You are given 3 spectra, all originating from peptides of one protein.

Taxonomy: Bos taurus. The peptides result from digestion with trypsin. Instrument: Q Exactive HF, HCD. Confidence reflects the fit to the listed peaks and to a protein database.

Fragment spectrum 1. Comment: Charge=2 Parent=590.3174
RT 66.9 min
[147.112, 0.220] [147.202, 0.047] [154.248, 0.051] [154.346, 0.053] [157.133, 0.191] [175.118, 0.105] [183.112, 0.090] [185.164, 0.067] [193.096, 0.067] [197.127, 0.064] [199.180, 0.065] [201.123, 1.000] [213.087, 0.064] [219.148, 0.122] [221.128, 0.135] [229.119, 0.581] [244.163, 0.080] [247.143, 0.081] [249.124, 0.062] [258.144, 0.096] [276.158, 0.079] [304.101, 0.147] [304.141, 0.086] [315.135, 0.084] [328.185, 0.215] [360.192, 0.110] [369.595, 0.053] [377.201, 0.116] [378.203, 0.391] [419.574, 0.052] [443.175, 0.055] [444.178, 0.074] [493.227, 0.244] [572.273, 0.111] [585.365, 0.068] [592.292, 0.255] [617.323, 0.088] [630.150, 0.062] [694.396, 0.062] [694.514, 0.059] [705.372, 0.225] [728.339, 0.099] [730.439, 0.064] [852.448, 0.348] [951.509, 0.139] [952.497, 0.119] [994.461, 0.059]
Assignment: DIVFLVDGSSK - 99%
Fragment ions:
[147.112, 0.220](y1) [147.202, 0.047](?) [154.248, 0.051](?) [154.346, 0.053](?) [157.133, 0.191](?) [175.118, 0.105](?) [183.112, 0.090](?) [185.164, 0.067](?) [193.096, 0.067](?) [197.127, 0.064](?) [199.180, 0.065](?) [201.123, 1.000](a2) [213.087, 0.064](?) [219.148, 0.122](int(VF-CO)) [221.128, 0.135](?) [229.119, 0.581](b2) [244.163, 0.080](?) [247.143, 0.081](int(VF)) [249.124, 0.062](?) [258.144, 0.096](?) [276.158, 0.079](?) [304.101, 0.147](?) [304.141, 0.086](?) [315.135, 0.084](?) [328.185, 0.215](b3) [360.192, 0.110](y4-H2O) [369.595, 0.053](?) [377.201, 0.116](?) [378.203, 0.391](y4) [419.574, 0.052](?) [443.175, 0.055](?) [444.178, 0.074](?) [493.227, 0.244](y5) [572.273, 0.111](?) [585.365, 0.068](?) [592.292, 0.255](y6) [617.323, 0.088](?) [630.150, 0.062](?) [694.396, 0.062](?) [694.514, 0.059](?) [705.372, 0.225](y7) [728.339, 0.099](?) [730.439, 0.064](?) [852.448, 0.348](y8) [951.509, 0.139](y9) [952.497, 0.119](?) [994.461, 0.059](?)

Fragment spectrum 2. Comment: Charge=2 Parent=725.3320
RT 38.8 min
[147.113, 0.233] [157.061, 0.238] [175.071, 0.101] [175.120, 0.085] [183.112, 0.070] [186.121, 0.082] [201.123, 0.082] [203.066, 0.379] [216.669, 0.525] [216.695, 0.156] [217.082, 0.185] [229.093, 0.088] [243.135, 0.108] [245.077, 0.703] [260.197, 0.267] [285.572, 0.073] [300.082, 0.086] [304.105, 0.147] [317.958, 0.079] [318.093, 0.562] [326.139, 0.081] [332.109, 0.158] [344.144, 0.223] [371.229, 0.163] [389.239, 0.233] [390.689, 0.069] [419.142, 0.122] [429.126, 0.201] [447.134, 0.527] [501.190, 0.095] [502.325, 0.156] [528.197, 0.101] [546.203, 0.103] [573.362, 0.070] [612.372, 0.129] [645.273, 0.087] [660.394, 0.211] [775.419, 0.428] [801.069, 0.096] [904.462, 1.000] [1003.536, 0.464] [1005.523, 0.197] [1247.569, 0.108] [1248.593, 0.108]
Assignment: SDDEVEDSAIELK - 99%
Fragment ions:
[147.113, 0.233](y1) [157.061, 0.238](?) [175.071, 0.101](a2) [175.120, 0.085](?) [183.112, 0.070](?) [186.121, 0.082](?) [201.123, 0.082](?) [203.066, 0.379](b2) [216.669, 0.525](?) [216.695, 0.156](?) [217.082, 0.185](int(DE-CO)) [229.093, 0.088](?) [243.135, 0.108](int(IE)) [245.077, 0.703](int(DE)) [260.197, 0.267](y2) [285.572, 0.073](?) [300.082, 0.086](b3-H2O) [304.105, 0.147](?) [317.958, 0.079](?) [318.093, 0.562](b3) [326.139, 0.081](?) [332.109, 0.158](int(EDS)) [344.144, 0.223](int(DEV)) [371.229, 0.163](y3-H2O) [389.239, 0.233](y3) [390.689, 0.069](?) [419.142, 0.122](a4) [429.126, 0.201](b4-H2O) [447.134, 0.527](b4) [501.190, 0.095](?) [502.325, 0.156](y4) [528.197, 0.101](b5-H2O) [546.203, 0.103](b5) [573.362, 0.070](y5) [612.372, 0.129](?) [645.273, 0.087](?) [660.394, 0.211](y6) [775.419, 0.428](y7) [801.069, 0.096](?) [904.462, 1.000](y8) [1003.536, 0.464](y9) [1005.523, 0.197](?) [1247.569, 0.108](?) [1248.593, 0.108](?)

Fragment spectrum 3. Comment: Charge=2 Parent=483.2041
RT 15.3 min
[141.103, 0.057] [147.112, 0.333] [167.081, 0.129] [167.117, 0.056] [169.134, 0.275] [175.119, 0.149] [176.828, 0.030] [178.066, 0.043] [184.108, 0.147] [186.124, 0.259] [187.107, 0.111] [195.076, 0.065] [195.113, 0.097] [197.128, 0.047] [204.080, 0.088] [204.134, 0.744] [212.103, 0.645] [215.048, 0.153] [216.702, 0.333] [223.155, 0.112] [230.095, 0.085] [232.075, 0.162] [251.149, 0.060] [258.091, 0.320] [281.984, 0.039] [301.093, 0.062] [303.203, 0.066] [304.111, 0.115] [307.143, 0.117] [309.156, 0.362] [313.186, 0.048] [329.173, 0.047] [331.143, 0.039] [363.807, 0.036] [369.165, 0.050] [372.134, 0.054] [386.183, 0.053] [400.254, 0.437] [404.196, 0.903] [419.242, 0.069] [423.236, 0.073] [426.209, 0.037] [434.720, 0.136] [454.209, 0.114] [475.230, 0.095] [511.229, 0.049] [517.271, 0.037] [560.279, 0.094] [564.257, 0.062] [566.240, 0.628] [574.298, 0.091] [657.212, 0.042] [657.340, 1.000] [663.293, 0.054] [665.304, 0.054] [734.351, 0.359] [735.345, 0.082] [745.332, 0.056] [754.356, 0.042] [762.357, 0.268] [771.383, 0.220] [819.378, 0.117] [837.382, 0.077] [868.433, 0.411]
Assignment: AC[Carbamidomethyl]C[Carbamidomethyl]GIPC[Carbamidomethyl]K - 99%
Fragment ions:
[141.103, 0.057](?) [147.112, 0.333](y1) [167.081, 0.129](?) [167.117, 0.056](?) [169.134, 0.275](?) [175.119, 0.149](?) [176.828, 0.030](?) [178.066, 0.043](?) [184.108, 0.147](?) [186.124, 0.259](?) [187.107, 0.111](?) [195.076, 0.065](?) [195.113, 0.097](?) [197.128, 0.047](?) [204.080, 0.088](a2) [204.134, 0.744](?) [212.103, 0.645](?) [215.048, 0.153](?) [216.702, 0.333](?) [223.155, 0.112](?) [230.095, 0.085](?) [232.075, 0.162](b2) [251.149, 0.060](?) [258.091, 0.320](?) [281.984, 0.039](?) [301.093, 0.062](?) [303.203, 0.066](?) [304.111, 0.115](?) [307.143, 0.117](y2) [309.156, 0.362](?) [313.186, 0.048](?) [329.173, 0.047](?) [331.143, 0.039](?) [363.807, 0.036](?) [369.165, 0.050](?) [372.134, 0.054](?) [386.183, 0.053](y3-H2O) [400.254, 0.437](?) [404.196, 0.903](y3) [419.242, 0.069](?) [423.236, 0.073](?) [426.209, 0.037](?) [434.720, 0.136](?) [454.209, 0.114](?) [475.230, 0.095](?) [511.229, 0.049](?) [517.271, 0.037](?) [560.279, 0.094](?) [564.257, 0.062](?) [566.240, 0.628](?) [574.298, 0.091](y5) [657.212, 0.042](?) [657.340, 1.000](?) [663.293, 0.054](?) [665.304, 0.054](?) [734.351, 0.359](?) [735.345, 0.082](?) [745.332, 0.056](?) [754.356, 0.042](?) [762.357, 0.268](?) [771.383, 0.220](?) [819.378, 0.117](?) [837.382, 0.077](?) [868.433, 0.411](?)

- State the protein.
  Collagen alpha-3(VI) chain (COL6A3, E1BB91).